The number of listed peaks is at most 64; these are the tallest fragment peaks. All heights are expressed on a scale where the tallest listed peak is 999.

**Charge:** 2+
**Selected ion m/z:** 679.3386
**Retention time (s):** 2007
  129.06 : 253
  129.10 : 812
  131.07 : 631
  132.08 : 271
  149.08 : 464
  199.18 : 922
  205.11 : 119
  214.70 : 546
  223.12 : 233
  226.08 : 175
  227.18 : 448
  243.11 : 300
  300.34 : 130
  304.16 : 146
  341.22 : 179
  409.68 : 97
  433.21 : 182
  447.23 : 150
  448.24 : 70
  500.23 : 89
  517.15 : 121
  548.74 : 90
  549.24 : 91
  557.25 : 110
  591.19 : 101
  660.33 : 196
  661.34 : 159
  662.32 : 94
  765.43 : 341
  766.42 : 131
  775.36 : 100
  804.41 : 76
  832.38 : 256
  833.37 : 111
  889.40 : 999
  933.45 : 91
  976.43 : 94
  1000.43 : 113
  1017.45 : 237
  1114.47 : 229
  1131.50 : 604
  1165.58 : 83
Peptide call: LINQGGDNLEER 99%
PTMs: none
Chemical formula: C55H92N18O22
Calculated mass: 1356.6634 Da
Intensity explained: 48%
Backbone bonds with an ion: 8 of 11
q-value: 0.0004
Organism: Plasmodium falciparum
Stretches of unproven order: N8-L9, E11-R12
Peak identities: 199.18 is a2 | 227.18 is b2 | 243.11 is int NQ | 304.16 is y2 | 341.22 is b3 | 433.21 is y3 | 500.23 is y9-H2O^2+ | 557.25 is y10-H2O^2+ | 660.33 is y5 | 775.36 is y6 | 832.38 is y7 | 889.40 is y8 | 1000.43 is y9-NH3 | 1017.45 is y9 | 1114.47 is y10-NH3 | 1131.50 is y10

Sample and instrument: Sample origin: Plasmodium falciparum 3D7. Experimental condition: strain: 3D7. Digestion enzyme: trypsin. Instrument used: Q Exactive HF-X. Fragmentation used: HCD.